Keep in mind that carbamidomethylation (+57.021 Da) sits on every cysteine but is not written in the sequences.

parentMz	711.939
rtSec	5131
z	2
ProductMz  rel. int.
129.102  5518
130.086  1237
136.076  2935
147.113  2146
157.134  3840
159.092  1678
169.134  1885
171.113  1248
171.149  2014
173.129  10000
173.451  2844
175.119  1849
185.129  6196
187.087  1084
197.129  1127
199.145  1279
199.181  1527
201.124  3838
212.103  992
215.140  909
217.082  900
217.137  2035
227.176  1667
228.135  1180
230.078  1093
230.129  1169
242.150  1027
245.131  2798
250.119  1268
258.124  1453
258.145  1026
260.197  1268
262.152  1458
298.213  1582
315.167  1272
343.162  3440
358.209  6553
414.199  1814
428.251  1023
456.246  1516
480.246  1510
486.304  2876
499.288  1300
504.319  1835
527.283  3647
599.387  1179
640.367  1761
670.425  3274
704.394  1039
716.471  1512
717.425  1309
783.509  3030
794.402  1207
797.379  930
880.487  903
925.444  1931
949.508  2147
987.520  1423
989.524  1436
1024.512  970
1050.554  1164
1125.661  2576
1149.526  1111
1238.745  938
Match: IALGGDIIALKPNK
Confidence in the match: very strong
Other candidates: none
From protein: Type I restriction modification DNA specificity domain protein (HMPREF0397_1359, D5RDS4); Precursor neutral mass: 1421.863 Da
Ion assignments: y1+ 147.11, y3+ 358.21, y4+ 486.30, y5+ 599.39, y6+ 670.43, y7+ 783.51, y11+ 1125.66, y12+ 1238.75, b2+ 185.13, b3+ 298.21, b6+ 527.28, b7+ 640.37, y1-H2O+ 129.10, y1-NH3+ 130.09, a2+ 157.13, a6+ 499.29, internal-LGG 228.14, internal-GGD 230.08, internal-ALG 242.15, internal-LGGD 343.16

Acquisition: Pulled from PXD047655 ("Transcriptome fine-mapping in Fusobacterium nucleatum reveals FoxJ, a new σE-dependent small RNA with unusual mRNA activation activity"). The sample is from Fusobacterium nucleatum subsp. nucleatum ATCC 23726. Experimental condition: strain: ATCC 23726; material: cells; genome: NZ_CP028109.1. Digest: trypsin. Spectra were acquired by HCD fragmentation; the instrument was Orbitrap Fusion.